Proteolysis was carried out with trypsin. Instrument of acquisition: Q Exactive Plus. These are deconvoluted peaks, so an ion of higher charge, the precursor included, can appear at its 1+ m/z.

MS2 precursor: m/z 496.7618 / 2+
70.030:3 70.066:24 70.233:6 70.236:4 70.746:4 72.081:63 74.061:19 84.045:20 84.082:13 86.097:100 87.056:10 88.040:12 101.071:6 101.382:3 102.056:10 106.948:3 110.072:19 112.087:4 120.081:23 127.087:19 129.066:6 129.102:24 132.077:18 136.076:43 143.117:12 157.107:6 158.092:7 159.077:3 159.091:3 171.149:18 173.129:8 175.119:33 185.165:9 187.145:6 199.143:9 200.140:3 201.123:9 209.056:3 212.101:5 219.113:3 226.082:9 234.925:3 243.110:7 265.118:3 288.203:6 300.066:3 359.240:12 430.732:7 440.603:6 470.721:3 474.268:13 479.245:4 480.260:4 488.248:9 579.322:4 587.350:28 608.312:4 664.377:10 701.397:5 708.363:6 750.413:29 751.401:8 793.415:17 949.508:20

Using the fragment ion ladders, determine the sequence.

Precursor neutral mass is 991.509 Da (m/z 496.7618, charge state 2+).

The y series goes from the C-terminus, and its starting value is water plus a proton (19.018):
y1 175.119: +156.101 = R
y2 288.203: +113.084 = L/I
y3 359.240: +71.037 = A
y4 474.268: +115.028 = D
y5 587.350: +113.082 = L/I
y6 750.413: +163.063 = Y
End of the y ladder to MH+: 242.10 = perhaps N + Q (order unknown)

These steps get as far as [242.10]YLDALR, leaving the gaps open. I and L are not distinguished.

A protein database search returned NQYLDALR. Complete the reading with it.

- NQ: calculated 242.102, observed 242.10
Its calculated mass is 991.509 Da, and the precursor gives 991.509.

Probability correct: 99%
Identified fragments: y1+ at 175.119, y2+ at 288.203, y3+ at 359.240, y4+ at 474.268, y5+ at 587.350, y6+ at 750.413, b2+ at 243.110, y1-H2O+ at 157.107, y1-NH3+ at 158.092, y7-H2O++ at 430.732, b2-NH3+ at 226.082, a1+ at 87.056, precursor-NH3++ at 488.248, imm Q-NH3 at 84.045, imm L/I at 86.097, imm D at 88.040, imm Q at 101.071, imm R-NH3 at 112.087, imm Y at 136.076